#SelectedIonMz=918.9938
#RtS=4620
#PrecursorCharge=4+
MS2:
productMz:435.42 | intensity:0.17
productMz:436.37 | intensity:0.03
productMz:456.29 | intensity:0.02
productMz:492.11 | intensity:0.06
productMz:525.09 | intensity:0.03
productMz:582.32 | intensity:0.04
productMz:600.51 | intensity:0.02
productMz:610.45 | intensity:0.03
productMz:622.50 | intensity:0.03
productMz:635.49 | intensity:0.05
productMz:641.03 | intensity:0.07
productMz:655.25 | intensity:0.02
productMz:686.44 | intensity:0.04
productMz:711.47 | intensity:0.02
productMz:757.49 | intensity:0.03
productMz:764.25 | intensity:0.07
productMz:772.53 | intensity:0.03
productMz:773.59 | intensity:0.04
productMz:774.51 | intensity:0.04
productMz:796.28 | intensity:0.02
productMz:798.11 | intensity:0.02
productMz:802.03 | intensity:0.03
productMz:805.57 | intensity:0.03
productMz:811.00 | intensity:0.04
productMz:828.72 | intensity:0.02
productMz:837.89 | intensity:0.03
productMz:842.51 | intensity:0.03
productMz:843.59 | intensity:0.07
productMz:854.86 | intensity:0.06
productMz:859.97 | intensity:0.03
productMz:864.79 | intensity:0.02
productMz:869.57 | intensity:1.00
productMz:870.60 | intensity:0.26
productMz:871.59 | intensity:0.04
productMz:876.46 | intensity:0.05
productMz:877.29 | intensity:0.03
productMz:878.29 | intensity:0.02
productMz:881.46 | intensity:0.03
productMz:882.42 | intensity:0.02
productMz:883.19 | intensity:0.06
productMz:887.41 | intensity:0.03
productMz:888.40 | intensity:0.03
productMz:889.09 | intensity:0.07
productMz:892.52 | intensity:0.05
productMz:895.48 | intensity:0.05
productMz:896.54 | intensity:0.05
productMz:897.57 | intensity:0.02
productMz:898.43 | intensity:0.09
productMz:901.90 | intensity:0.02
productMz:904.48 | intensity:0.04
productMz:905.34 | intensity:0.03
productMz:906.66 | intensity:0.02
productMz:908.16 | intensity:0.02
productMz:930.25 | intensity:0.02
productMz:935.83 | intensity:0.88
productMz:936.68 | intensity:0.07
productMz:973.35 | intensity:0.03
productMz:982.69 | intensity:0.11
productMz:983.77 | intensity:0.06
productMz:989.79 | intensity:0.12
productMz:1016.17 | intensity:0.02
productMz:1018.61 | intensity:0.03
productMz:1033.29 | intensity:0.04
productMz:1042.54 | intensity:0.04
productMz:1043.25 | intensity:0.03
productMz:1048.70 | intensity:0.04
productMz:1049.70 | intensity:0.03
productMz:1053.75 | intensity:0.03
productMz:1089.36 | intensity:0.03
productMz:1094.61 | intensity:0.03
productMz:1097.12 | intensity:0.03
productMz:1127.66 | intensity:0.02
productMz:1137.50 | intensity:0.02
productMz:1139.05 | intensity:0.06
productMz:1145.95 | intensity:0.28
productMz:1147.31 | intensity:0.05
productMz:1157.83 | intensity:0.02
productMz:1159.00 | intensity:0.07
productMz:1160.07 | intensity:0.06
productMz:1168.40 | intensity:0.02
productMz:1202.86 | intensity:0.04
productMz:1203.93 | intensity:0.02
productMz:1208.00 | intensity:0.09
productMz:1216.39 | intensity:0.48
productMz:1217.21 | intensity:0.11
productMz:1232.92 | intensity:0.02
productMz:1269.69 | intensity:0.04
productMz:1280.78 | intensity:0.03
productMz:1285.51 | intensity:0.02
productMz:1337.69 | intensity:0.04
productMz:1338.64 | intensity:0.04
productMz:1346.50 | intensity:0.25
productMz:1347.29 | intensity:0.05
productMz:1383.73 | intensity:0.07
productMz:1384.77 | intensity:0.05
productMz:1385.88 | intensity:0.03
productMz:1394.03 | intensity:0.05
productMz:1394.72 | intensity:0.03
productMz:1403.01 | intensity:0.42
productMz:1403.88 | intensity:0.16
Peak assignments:
y9^2	435.42
y6	600.51
b7	757.49
y8	772.53
y9	869.57
y9+i	870.60
y10	982.69
y10+i	983.77
b18^2	989.79
b10	1042.54
y21^2 or y11	1145.95
b22-NH3^2	1208.00
b22^2	1216.39
b12	1269.69
b24^2	1346.50
b13	1383.73
b13+i	1384.77
b25^2	1403.01
Peptide call: TVAENLEGVENLNPEVIRPIENPYLPN(deam)GGIAVLK
Probability: 0.90
Close rivals: -
Elemental formula: C164H266N42O53
Calculated monoisotopic mass: 3671.9410 Da
Error: +1.4 ppm
Share of listed intensity explained: 46%
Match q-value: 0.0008
Taxon: Butyrivibrio fibrisolvens
Measured neutral mass: 3671.946 Da

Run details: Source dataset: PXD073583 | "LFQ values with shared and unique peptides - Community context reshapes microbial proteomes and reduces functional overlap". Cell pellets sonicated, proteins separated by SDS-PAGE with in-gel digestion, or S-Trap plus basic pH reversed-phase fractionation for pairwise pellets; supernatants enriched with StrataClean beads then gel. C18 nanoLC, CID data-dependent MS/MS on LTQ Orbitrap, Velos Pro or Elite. Sample details: medium: YCFA medium. Proteins were cut into peptides with trypsin. Fragmentation technique: CID. MS2 resolution: low (0.5 m/z tolerance).